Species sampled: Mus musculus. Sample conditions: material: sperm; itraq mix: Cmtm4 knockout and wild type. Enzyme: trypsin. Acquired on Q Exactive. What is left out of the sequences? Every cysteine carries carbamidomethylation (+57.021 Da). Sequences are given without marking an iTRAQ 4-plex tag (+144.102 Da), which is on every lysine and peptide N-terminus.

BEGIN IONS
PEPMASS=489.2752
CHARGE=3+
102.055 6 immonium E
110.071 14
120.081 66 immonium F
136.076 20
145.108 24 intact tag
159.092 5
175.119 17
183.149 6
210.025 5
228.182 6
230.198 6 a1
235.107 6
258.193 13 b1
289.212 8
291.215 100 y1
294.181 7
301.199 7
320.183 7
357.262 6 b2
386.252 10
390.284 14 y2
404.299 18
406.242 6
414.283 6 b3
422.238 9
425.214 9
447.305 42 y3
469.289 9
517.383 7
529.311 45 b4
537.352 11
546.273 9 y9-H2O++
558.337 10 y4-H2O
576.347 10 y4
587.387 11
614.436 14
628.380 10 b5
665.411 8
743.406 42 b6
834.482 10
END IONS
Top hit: LVGDVDFEGVK
Est. probability: 99%
Mods: only the fixed ones
Calculated mass: 1464.8068 Da
Mass error: -2.1 ppm
Intensity explained: 64%
Precursor neutral mass: 1464.804 Da